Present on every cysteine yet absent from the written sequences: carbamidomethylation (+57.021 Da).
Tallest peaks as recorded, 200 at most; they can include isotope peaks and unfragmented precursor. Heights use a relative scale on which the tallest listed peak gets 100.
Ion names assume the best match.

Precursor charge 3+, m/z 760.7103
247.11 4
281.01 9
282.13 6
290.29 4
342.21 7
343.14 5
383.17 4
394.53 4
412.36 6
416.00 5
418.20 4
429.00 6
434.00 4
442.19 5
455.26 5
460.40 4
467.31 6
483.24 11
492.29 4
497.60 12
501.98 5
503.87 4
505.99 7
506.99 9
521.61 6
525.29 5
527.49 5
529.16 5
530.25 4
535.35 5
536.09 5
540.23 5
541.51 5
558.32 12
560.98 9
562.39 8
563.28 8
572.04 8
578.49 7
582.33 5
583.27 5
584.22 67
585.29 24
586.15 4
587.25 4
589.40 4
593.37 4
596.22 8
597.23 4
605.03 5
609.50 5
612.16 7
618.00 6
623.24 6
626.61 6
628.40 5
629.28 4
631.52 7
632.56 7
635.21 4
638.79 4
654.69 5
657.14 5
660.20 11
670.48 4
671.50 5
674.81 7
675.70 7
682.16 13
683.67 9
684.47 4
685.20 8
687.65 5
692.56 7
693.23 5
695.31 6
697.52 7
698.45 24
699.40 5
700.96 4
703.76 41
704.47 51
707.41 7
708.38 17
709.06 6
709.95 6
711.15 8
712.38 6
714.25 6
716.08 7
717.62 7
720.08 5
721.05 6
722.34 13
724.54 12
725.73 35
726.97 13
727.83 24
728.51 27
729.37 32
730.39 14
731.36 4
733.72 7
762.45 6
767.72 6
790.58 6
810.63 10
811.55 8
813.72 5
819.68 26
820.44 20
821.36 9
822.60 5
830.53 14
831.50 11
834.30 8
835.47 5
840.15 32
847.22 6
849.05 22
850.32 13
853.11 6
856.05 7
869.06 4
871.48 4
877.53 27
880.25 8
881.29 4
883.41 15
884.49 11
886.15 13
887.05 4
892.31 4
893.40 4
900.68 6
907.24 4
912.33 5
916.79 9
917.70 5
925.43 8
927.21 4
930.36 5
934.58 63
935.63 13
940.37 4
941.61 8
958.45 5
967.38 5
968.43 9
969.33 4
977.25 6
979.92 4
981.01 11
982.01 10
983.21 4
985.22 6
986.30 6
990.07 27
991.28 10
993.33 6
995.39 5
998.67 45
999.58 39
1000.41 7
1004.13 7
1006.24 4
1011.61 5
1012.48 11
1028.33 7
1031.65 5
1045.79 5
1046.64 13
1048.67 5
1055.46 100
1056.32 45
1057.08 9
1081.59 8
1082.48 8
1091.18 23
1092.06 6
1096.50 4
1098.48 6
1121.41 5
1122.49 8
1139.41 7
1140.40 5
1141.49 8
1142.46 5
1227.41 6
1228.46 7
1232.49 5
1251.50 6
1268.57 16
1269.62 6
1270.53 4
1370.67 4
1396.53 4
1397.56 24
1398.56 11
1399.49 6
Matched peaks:
y4	483.24
y5 +T	584.22
y7 +K[Label:13C(6)15N(2)]Y	883.41
y8 +E	1012.48
y8²⁺	506.99
y9 +E	1141.49
y14²⁺	877.53
y15²⁺ +N	934.58
y16²⁺ +E	998.67
y17²⁺ +L	1055.46
y17³⁺	704.47
y18²⁺ +A	1091.18
y18³⁺	727.83
b10	1139.41
b11 +E	1268.57
b12 +E	1397.56
b14²⁺ +K[Label:13C(6)15N(2)]Y	849.05
y16-H2O²⁺	990.07
y6-H2O or a7	729.37
y5+i	585.29
y7+i	884.49
b10+i	1140.40
y9+i	1142.46
b11+i	1269.62
b12+i	1398.56
Possible peptides:
* VALENDDR[Label:13C(6)15N(4)]SEEEK[Label:13C(6)15N(2)]YTAVQR[Label:13C(6)15N(4)] (0.99)
Modified residues: a heavy SILAC label on R8, a heavy SILAC label on K13 and a heavy SILAC label on R19 | Chemical formula: C75[13C]18H150N18[15N]10O37 | Intensity explained: 32% | Backbone bonds with an ion: 10 of 18 | From protein: Ataxin-2 (ATXN2, Q99700) | Residues: 458-476 | Organism: Homo sapiens | Observed mass: 2279.109 Da

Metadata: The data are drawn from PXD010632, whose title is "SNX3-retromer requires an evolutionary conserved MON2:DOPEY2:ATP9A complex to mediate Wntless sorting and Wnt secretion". The sample was prepared from Homo sapiens. Recorded for this sample: strain: RPE-1; material: cell lysate; extract: GFP nanotrap immunoprecipitation; silac channels: GFP (light), GFP-SNX3 (medium), GFP-SNX12 (heavy). The proteins were cleaved with trypsin. Mass spectrometer LTQ Orbitrap Velos, fragmentation CID. Fragment m/z values are accurate only to about 0.5.